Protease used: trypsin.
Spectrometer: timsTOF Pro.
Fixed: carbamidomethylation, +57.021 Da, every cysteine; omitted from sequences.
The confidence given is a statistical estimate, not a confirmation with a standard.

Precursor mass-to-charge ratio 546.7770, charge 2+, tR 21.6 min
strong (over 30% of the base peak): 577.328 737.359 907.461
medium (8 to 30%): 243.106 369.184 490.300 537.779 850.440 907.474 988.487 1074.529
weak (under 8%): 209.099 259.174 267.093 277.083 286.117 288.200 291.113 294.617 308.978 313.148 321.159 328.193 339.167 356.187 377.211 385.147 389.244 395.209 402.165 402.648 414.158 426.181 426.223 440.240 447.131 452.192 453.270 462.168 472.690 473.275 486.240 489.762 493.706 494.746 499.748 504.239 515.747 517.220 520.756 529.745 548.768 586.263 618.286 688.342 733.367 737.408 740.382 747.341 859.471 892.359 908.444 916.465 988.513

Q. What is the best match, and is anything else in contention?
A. NAGICSTITR (confidence 99%)

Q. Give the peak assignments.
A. 389.244 y3; 490.300 y4; 577.328 y5; 737.359 y6; 369.184 y6++; 850.440 y7; 907.461 y8; 489.762 y9++; 243.106 b3; 356.187 b4; 473.275 y4-NH3; 339.167 b4-NH3; 537.779 parent-H2O++

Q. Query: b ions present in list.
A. b3 and b4.

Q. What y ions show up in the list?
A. y3, y4, y5, y6, y7, y8 and y9.

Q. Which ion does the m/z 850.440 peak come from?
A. The annotation at m/z 850.440 is y7, which stands for the last 7 residues (ICSTITR), charge 1+.

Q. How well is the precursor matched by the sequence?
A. The error is +0.1 ppm relative to the theoretical m/z of 546.7769.